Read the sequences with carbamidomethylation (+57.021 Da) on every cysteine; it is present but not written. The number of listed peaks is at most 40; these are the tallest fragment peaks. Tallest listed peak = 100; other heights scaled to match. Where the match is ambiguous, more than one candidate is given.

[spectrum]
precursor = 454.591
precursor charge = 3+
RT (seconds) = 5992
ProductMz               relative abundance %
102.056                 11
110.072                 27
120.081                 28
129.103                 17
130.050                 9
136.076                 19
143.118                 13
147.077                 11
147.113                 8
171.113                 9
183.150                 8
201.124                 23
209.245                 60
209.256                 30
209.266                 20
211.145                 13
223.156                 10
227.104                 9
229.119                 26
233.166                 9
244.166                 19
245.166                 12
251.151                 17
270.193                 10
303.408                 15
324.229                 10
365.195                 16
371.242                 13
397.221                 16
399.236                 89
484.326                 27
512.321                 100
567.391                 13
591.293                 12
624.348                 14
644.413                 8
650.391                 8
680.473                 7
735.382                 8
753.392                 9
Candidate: RIELPENLHIQ
P(correct): 99%
Calculated monoisotopic mass: 1360.7463 Da; Share of listed intensity explained: 48%; Backbone bonds with an ion: 7 of 10; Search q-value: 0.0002; Protein: Large ribosomal subunit protein mL50 (mRpL50, Q9V3E3); Organism: Drosophila melanogaster; Observed mass: 1360.751 Da; Cleavage: one end was not made by the enzyme; Order not shown by the fragments: R1-I2, N7-L8, H9-I10
What each peak is:
102.056	immonium E
110.072	immonium H
130.050	y1-NH3
147.077	y1
270.193	b2
365.195	int(NLH)
371.242	a3
397.221	y3
399.236	b3
484.326	a4
512.321	b4
591.293	int(PENLH)
624.348	y5
735.382	y6-H2O
753.392	y6

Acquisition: The sample was taken from Drosophila melanogaster. For digestion, trypsin was used. Dissociation method: HCD.